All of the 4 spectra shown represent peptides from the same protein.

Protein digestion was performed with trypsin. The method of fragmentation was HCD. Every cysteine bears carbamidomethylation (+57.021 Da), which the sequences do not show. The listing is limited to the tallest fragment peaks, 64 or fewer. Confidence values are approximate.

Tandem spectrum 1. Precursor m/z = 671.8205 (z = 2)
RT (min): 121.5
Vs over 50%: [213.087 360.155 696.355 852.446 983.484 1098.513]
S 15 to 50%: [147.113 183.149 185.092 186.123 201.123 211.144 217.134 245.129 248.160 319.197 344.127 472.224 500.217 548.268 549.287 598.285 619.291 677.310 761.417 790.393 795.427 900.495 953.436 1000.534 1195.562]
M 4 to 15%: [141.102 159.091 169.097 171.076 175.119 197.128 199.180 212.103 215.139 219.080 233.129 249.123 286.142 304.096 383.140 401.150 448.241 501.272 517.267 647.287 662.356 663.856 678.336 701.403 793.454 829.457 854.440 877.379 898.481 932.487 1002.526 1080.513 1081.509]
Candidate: FPDMGVFTEATK
Match confidence: 99%
Identified fragments:
147.113	y1
185.092	int(PD-CO)
213.087	int(PD)
217.134	a2
245.129	b2
248.160	y2
249.123	int(FT)
304.096	int(DMG)
319.197	y3
344.127	int(PDM)
360.155	b3
401.150	int(PDMG)
448.241	y4
500.217	int(PDMGV)
549.287	y5
598.285	y11++
619.291	a6
647.287	b6
696.355	y6
795.427	y7
852.446	y8
983.484	y9
1080.513	y10-H2O
1081.509	y10-H2O iso1
1098.513	y10
1195.562	y11

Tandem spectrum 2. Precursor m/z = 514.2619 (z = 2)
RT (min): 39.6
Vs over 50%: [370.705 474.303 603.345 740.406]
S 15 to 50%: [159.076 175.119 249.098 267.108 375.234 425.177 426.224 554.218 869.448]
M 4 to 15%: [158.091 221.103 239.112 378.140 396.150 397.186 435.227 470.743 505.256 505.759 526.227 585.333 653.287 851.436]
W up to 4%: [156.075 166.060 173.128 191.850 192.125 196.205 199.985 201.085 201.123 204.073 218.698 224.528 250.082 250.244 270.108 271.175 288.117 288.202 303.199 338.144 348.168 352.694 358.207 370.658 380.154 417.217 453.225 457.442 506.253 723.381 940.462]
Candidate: SAEHEVSLR
Match confidence: 99%
Identified fragments:
158.091	y1-NH3
159.076	b2
173.128	int(SL-CO)
175.119	y1
201.085	int(AE)
201.123	int(SL)
239.112	int(EH-CO)
249.098	int(EH-H2O)
267.108	int(EH)
270.108	b3-H2O
271.175	y2-NH3
288.117	b3
288.202	y2
338.144	int(AEH)
358.207	y3-NH3
370.705	y6++
375.234	y3
378.140	int(EHE-H2O)
396.150	int(EHE)
397.186	a4
425.177	b4
426.224	y7-H2O++
435.227	y7++
470.743	y8++
474.303	y4
505.256	prec-H2O++
526.227	a5
554.218	b5
585.333	y5-H2O
603.345	y5
653.287	b6
723.381	y6-NH3
740.406	y6
851.436	y7-H2O
869.448	y7

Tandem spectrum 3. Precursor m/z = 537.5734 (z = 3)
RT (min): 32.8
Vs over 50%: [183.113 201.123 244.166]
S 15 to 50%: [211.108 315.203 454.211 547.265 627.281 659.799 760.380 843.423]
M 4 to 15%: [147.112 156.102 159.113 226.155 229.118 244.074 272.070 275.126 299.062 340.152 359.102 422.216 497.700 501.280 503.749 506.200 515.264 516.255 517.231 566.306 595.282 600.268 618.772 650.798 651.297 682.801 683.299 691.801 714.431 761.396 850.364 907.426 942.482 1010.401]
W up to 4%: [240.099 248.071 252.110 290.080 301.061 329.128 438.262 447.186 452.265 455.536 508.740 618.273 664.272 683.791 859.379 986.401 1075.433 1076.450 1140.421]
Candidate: EVECSVM[+15.9949]GHNHAPK
Match confidence: 99%
Identified fragments:
147.112	y1
201.123	a2
211.108	b2-H2O
226.155	y2-H2O
229.118	b2
244.166	y2
248.071	int(CS)
252.110	int(HN)
272.070	int(EC-H2O)
290.080	int(EC)
315.203	y3
340.152	b3-H2O
422.216	y8-CH4SO++
452.265	y4
454.211	y8++
503.749	y9++
515.264	y10-CH4SO++
547.265	y10++
566.306	y5
595.282	y11-CH4SO++
618.273	y11-H2O++
618.772	y11-NH3++
627.281	y11++
659.799	y12-CH4SO++
682.801	y12-H2O++
683.299	y12-H2O++ iso1
691.801	y12++
760.380	y7
843.423	y8-CH4SO
907.426	y8

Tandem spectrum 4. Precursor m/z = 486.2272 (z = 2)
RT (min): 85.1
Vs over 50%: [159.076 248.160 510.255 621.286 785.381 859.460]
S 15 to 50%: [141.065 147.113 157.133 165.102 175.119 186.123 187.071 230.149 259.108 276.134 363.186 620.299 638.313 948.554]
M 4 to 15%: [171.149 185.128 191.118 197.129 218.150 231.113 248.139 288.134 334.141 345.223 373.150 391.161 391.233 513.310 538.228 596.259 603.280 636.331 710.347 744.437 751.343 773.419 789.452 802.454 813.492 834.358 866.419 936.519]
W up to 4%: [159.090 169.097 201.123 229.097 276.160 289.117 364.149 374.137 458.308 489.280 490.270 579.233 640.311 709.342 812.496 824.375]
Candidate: DAFQFDTK
Match confidence: 99%
Identified fragments:
147.113	y1
159.076	a2
187.071	b2
230.149	y2-H2O
248.139	int(FQ-CO)
248.160	y2
276.134	int(FQ)
334.141	b3
363.186	y3
364.149	int(FDT)
391.161	int(QFD)
510.255	y4
538.228	int(FQFD)
620.299	y5-H2O
621.286	y5-NH3
638.313	y5
785.381	y6

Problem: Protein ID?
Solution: D-alanine--D-alanine ligase (ddl, Q6MQ94, Bdellovibrio bacteriovorus).

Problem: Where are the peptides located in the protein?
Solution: SAEHEVSLR (15-23), FPDMGVFTEATK (53-64), DAFQFDTK (208-215), EVECSVMGHNHAPK (226-239).

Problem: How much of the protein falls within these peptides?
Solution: Residue count: 43 covered of 365 total (12%).